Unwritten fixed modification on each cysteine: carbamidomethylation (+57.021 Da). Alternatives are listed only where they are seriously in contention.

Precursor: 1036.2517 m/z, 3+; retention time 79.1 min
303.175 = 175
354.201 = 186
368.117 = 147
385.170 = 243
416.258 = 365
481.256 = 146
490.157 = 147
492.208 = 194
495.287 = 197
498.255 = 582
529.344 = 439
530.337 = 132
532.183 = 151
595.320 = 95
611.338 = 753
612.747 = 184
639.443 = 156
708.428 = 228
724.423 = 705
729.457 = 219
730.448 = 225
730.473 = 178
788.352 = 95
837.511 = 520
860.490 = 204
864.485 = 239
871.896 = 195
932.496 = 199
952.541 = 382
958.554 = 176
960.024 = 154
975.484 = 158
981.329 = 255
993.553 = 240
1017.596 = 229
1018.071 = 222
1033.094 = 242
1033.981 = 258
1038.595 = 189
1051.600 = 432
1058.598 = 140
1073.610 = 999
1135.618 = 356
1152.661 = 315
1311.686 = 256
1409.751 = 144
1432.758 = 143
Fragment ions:
m/z 303.175: y2 +QR
m/z 416.258: y3 +I
m/z 529.344: y4 +L
m/z 729.457: y6 +TV
m/z 860.490: y7 +M
m/z 1073.610: y10 +GGV
m/z 1135.618: y22++
m/z 385.170: b3 +[+42.0106]-VQD
m/z 498.255: b4 +L
m/z 611.338: b5 +L
m/z 724.423: b6 +L
m/z 837.511: b7 +L
m/z 952.541: b8 +D
m/z 1051.600: b9 +V
m/z 1152.661: b10 +T
m/z 864.485: y17-NH3++
Putative IDs:
1) [+42.0106]-VQDLLLLDVTPLSLGLETAGGVMTVLIQR - probable
PTMs: acetylation on the N-terminus; Theoretical neutral mass: 3105.7359 Da; Backbone bonds with an ion: 14 of 28; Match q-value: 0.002; Source protein: Heat shock 70 kDa protein 3 (HSP70-3, O65719); Residues: 394-422; Protein's organism: Arabidopsis thaliana

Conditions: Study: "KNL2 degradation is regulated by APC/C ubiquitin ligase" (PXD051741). organism=Arabidopsis thaliana. Recorded for this sample: extract: IgG bead affinity purification, in-gel tryptic digest. enzyme=trypsin. The experiment used maXis as its mass spectrometer.